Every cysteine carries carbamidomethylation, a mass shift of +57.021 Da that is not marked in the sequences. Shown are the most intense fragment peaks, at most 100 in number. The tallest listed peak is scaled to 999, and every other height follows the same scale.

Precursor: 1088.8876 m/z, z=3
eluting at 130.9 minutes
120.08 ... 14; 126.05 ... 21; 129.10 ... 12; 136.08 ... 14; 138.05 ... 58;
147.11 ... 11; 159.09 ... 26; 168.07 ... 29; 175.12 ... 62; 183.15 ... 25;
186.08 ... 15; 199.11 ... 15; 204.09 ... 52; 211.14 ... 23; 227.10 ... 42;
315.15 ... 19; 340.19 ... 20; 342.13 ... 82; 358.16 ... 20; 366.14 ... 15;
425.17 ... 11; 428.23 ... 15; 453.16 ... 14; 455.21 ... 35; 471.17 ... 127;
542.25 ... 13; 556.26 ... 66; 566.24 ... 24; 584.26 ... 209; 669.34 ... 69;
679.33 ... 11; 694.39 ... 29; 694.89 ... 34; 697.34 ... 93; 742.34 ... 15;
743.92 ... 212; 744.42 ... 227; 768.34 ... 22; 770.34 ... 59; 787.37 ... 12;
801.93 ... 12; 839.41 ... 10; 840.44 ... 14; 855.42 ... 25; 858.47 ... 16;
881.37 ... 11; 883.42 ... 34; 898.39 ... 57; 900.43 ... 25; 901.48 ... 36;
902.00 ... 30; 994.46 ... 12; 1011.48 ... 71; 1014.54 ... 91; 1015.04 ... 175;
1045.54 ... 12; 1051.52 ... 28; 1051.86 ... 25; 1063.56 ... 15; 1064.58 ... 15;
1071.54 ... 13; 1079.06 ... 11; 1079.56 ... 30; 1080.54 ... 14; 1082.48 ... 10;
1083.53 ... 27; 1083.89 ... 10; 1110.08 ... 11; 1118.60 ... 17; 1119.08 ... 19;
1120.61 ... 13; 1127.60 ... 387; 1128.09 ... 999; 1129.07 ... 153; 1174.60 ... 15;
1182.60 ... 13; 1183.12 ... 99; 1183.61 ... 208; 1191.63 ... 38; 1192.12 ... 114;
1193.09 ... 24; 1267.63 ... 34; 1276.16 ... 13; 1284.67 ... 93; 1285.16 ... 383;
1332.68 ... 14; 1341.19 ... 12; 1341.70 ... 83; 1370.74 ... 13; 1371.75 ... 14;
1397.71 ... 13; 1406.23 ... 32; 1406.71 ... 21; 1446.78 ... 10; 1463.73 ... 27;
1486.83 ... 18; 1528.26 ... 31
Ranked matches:
#1 IPEDEIWQPEPESLDVPARPITSTFLER (99%)
Modifications: none | Formula: C147H226N36O48 | Intensity explained: 48% | Protein match: Amine oxidase [flavin-containing] B (Maob, Q8BW75) | Organism: Mus musculus | Residues whose order the peaks leave open: I1-P2, P11-E12, S13-D15, P17-E27
Fragment assignments:
1127.60 y20^2
744.42 y13^2 iso1
743.92 y13^2
584.26 b5
1015.04 y18^2 iso1
471.17 int PEDE
1183.12 y21-NH3^2
697.34 b6
1284.67 y22^2
1014.54 y18^2
342.13 int PED
1011.48 b8
669.34 a6
556.26 a5
175.12 y1
770.34 int PEDEIW
1191.63 y21^2
901.48 y16^2
455.21 b4
883.42 b7
694.89 y12^2 iso1
694.39 y12^2
159.09 immonium W
855.42 a7
183.15 a2
566.24 b5-H2O
211.14 b2
340.19 b3
358.16 int DEI
1119.08 y20-NH3^2
1486.83 y13
1118.60 y20-H2O^2
428.23 int IWQ
1332.68 y23-NH3^2
120.08 immonium F
1371.75 y12-NH3 iso1
1276.16 y22-NH3^2
1182.60 y21-H2O^2
1370.74 y12-NH3
542.25 int PESLD
994.46 b8-NH3
1341.19 y23^2
1079.06 y19^2
679.33 b6-H2O

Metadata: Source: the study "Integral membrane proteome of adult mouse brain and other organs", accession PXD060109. The biological material was derived from Mus musculus. Recorded for this sample: genotype: wild type; material: kidney; extract: integral membrane fraction (carbonate-extracted); time: adult. The digest was prepared with trypsin.